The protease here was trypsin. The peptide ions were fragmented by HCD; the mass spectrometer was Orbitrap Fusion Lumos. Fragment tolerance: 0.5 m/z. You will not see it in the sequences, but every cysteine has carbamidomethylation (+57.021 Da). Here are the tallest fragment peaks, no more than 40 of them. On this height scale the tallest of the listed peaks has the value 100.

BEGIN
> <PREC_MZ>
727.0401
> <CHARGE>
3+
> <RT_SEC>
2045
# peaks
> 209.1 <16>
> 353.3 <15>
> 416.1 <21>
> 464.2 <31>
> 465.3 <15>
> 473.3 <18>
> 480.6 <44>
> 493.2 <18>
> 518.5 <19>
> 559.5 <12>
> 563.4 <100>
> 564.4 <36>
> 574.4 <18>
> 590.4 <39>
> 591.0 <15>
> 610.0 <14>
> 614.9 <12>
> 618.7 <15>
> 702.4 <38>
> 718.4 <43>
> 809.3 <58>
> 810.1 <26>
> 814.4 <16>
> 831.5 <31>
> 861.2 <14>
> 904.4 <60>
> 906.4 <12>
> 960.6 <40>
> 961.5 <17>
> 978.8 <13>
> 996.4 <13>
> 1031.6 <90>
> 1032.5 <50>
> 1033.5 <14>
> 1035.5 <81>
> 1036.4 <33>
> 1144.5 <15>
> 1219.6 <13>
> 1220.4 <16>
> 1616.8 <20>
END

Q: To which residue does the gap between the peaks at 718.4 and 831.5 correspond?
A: Here the gap is 113.1, a match for leucine or isoleucine (L/I) with its residue mass of 113.1.

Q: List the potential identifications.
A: VAGVHVPDEMIAELQADKEK
Est. probability: 99%

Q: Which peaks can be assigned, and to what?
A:
y5: 590.4
y6 +Q: 718.4
y7 +L: 831.5
y8 +E: 960.6
y9 +A: 1031.6
y14: 1616.8
y14^2: 809.3
y16^3 +HV: 618.7
b5: 464.2
b6 +V: 563.4
b9 +PDE: 904.4
b10 +M: 1035.5
b10^2: 518.5
b12 +IA: 1219.6
y7-NH3: 814.4
b6+i: 564.4
y8+i: 961.5
y9+i: 1032.5
b10+i: 1036.4

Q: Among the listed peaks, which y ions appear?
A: y5, y6, y7, y8, y9, y14 and y16.

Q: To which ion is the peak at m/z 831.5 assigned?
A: Peak m/z 831.5 -> y7: the last 7 residues (LQADKEK), charge 1+.

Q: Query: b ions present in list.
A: b5, b6, b9, b10 and b12.

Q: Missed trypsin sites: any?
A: Uncut after K18; total 1.